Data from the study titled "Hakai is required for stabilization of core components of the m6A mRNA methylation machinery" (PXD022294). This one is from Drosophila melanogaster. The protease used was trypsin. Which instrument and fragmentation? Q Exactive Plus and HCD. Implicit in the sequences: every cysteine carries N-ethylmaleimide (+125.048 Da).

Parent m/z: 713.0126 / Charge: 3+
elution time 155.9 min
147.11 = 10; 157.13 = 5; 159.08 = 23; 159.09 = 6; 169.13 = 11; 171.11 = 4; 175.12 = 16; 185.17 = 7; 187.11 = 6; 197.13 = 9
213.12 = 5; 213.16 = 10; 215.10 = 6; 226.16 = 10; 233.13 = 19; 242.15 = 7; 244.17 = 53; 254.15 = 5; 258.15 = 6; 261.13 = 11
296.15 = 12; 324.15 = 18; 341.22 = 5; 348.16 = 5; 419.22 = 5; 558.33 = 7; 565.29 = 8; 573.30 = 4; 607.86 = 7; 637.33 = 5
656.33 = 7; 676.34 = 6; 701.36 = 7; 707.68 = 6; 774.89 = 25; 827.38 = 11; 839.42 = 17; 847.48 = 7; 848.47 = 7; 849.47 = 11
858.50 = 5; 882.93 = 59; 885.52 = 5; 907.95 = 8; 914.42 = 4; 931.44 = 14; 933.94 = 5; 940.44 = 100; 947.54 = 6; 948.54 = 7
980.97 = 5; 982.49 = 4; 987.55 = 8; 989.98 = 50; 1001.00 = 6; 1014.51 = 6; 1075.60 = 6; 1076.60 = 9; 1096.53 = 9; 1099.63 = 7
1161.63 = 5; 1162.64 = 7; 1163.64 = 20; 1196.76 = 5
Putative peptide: SAVDSEFQQILQDDETRR
How sure: almost certain
Theoretical neutral mass: 2136.0083 Da | Mass error: +3.6 ppm | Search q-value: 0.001 | Protein: RE02581p (Nrd1, Q5U158) | Residues: 234-251 | Taxon: Drosophila melanogaster | Precursor neutral mass: 2136.016 Da | Order not fixed by the main ion series: S1-A2, I10-D13, D14-R17
Explained peaks:
159.08 b2
171.11 int. AV
175.12 y1
187.11 int. VD-CO
215.10 int. VD
242.15 int. QI
258.15 b3
573.30 y9 2+
637.33 y10 2+
676.34 y5
701.36 y11 2+
774.89 y12 2+
839.42 y13 2+
882.93 y14 2+
931.44 y15-H2O 2+
940.44 y15 2+
980.97 y16-H2O 2+
989.98 y16 2+